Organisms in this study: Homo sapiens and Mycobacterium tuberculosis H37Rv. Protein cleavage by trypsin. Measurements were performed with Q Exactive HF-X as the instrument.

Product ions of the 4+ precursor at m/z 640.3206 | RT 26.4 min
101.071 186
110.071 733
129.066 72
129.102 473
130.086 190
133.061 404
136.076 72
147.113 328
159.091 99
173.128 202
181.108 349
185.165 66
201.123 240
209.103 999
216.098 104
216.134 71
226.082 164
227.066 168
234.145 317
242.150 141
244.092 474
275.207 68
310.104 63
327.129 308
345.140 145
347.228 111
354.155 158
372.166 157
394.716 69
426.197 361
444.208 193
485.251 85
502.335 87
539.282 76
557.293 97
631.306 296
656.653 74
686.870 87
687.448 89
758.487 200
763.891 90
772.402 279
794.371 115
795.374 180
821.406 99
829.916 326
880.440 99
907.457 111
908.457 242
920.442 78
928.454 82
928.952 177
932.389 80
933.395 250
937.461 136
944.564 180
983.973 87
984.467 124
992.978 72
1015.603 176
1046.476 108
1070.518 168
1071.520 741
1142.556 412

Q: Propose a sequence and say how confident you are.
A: DQTVIQNTDGNNNEAWAK(+57.02)NLKK, 0.90

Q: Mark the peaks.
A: 101.071: immonium Q, 129.102: y1-H2O, 130.086: y1-NH3, 147.113: y1, 159.091: immonium W, 216.098: a2, 226.082: b2-H2O, 227.066: b2-NH3, 244.092: b2, 275.207: y2, 327.129: b3-H2O, 345.140: b3, 426.197: b4-H2O, 444.208: b4, 502.335: y4, 539.282: b5-H2O, 557.293: b5, 686.870: y11++, 687.448: y5, 758.487: y6, 763.891: y13-NH3++, 772.402: y13++, 821.406: y14-NH3++, 829.916: y14++, 880.440: y15++, 928.454: y16-H2O++, 928.952: y16-NH3++, 937.461: y16++, 944.564: y7, 992.978: y17-NH3++, 1015.603: y8

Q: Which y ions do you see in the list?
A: y1, y2, y4, y5, y6, y7, y8, y11, y13, y14, y15 and y16.